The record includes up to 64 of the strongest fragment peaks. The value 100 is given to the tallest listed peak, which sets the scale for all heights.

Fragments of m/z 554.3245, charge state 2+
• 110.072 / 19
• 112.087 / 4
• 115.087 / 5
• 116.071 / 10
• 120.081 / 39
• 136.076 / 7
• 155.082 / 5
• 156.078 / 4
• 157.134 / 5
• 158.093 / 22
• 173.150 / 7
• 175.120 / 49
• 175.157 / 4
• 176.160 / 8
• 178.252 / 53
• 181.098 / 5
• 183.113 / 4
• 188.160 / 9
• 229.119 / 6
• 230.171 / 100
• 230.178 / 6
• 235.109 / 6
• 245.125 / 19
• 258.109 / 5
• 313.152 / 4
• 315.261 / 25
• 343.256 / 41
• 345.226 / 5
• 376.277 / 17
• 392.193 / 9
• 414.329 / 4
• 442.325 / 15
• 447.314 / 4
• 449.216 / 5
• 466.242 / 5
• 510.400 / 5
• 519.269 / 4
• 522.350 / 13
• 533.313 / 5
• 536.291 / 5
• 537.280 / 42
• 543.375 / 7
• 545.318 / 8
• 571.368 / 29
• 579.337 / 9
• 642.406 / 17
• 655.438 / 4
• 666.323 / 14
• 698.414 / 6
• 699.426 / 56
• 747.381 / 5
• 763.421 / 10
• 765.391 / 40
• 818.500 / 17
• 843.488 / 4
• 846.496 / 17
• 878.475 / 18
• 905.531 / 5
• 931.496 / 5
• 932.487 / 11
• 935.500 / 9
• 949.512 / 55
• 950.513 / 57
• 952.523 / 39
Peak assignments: Imm-R-NH3 (112.087); Imm-F (120.081); y1-NH3 (158.093); y1 (175.120); internal VE (229.119); tag ion (230.171); internal FS (235.109); y2-NH3 (245.125); internal EAG (258.109); a1 (315.261); b1 (343.256); y3-NH3 (392.193); a2 (414.329); b2 (442.325); y4-NH3 (449.216); y4 (466.242); y5-H2O (519.269); y5 (537.280); a3 (543.375); parent-H2O^2 (545.318); b3 (571.368); b4 (642.406); y6 (666.323); b5 (699.426); y7-H2O (747.381); y7 (765.391); a6 (818.500); b6 (846.496)
Proposed sequence: [TMT6plex]-LVEAGFSR [0.99]
Modifications: a TMT 6/10/11-plex tag on the N-terminus; Chemical formula: C47[13C]4H83N12[15N]O14; Calculated mass: 1106.6287 Da; Intensity explained: 58%; Cleavages seen: 7 of 7; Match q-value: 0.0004; Source protein: dTDP-4-dehydrorhamnose reductase (Dhaf_4467, B8FVR8); Location: 257-264; Protein's organism: Desulfitobacterium hafniense

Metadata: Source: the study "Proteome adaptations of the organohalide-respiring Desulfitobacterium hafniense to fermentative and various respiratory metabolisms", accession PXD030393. The sample was obtained from Desulfitobacterium hafniense DCB-2. Sample conditions: strain: DCB-2; material: cells; extract: OFF-Gel peptide fraction; fraction: 04. The sample was digested using trypsin. Spectra from Orbitrap Fusion Lumos, fragmentation method HCD.